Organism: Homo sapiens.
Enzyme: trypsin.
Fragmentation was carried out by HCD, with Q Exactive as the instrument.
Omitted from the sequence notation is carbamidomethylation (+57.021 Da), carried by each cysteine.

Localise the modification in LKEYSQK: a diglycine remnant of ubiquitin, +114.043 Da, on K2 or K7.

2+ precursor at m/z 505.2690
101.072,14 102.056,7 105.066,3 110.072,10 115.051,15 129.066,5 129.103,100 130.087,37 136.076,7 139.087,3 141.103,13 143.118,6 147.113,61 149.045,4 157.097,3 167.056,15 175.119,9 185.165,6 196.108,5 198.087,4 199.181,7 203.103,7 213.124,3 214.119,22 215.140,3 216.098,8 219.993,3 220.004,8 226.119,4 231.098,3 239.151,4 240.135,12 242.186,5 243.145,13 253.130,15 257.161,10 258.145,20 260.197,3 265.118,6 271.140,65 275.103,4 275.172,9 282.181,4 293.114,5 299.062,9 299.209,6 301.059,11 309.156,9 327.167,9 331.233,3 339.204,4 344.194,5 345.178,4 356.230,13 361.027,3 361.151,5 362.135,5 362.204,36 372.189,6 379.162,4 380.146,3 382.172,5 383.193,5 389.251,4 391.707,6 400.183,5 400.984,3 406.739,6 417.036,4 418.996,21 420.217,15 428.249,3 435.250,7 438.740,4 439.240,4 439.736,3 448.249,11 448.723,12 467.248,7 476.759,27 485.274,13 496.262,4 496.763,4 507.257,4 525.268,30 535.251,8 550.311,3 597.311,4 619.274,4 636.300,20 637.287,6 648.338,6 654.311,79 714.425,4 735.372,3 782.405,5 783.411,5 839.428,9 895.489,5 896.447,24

The site of modification is K2; the peptide is LK[GG]EYSQK. Compatible with y(1) at 147.113, y(3) at 362.204 and y(5) at 654.311: K2. Not compatible: K7.

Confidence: 99%
Identified fragments:
101.072  immonium Q
102.056  immonium E
129.103  y(1)-H2O
130.087  y(1)-NH3
136.076  immonium Y
147.113  y(1)
257.161  y(2)-H2O
258.145  y(2)-NH3
275.172  y(2)
339.204  b(2)-NH3
344.194  y(3)-H2O
345.178  y(3)-NH3
356.230  b(2)
361.151  int. YSQ-H2O
362.135  int. EYS-H2O
362.204  y(3)
379.162  int. YSQ
380.146  int. EYS
485.274  b(3)
496.262  prec-H2O^2
496.763  prec-NH3^2
507.257  y(4)-H2O
525.268  y(4)
535.251  int. K[GG]EY
636.300  y(5)-H2O
637.287  y(5)-NH3
648.338  b(4)
654.311  y(5)
735.372  b(5)
896.447  y(6)